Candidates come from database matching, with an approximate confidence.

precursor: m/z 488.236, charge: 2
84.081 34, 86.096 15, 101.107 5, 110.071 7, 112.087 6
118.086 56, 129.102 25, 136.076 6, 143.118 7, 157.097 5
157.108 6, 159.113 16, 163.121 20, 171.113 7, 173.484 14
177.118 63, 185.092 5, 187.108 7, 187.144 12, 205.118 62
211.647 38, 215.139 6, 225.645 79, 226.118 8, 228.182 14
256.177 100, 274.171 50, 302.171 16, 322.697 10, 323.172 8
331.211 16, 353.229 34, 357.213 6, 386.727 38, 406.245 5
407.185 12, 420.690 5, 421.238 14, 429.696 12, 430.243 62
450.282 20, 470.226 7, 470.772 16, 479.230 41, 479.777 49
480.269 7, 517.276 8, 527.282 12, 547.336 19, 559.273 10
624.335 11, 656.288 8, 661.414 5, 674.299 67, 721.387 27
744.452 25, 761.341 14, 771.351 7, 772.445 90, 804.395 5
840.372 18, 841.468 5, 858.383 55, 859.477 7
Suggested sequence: KLDSDDPSV 99%
Molecular formula: C40H66N10O18; Calculated monoisotopic mass: 974.4557 Da; Matched intensity: 29%; Bonds covered: 5 of 8; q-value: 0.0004; Protein match: Histone-lysine N-methyltransferase 2C (KMT2C, Q8NEZ4); Precursor neutral mass: 974.457 Da; Stretches of unproven order: K1-D3, S4-D5
Peak labels: 674.30 is b6, 205.12 is y2, 118.09 is y1, 858.38 is b8, 479.23 is prec-18(2+), 84.08 is Imm-K-17, 840.37 is b8-18, 302.17 is y3, 86.10 is Imm-L/I, 429.70 is b8(2+), 559.27 is b5, 656.29 is b6-18, 771.35 is b7, 187.11 is y2-18, 357.21 is b3, 101.11 is a1, 420.69 is b8-18(2+)
Probable second peptide in the scan: RVPPPPQSV (2+, m/z 488.78): 256.18 is b2, 353.23 is b3, 450.28 is b4, 527.28 is y5, 547.34 is b5, 624.34 is y6, 721.39 is y7, 772.45 is b7, 859.48 is b8

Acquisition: Material from Homo sapiens was analysed. Sample conditions: run type: fraction series; strain: SK-N-MC expressing HLA-A*02:01; material: cells; health: Ewing sarcoma; treatment: interferon gamma; dose: 100 IU/mL; time: 24 h; extract: HLA class I peptides (bb7.2 immunoprecipitation); fraction: 10. No protease step here; the peptides were measured undigested. Instrument: Orbitrap Fusion; fragmentation: HCD.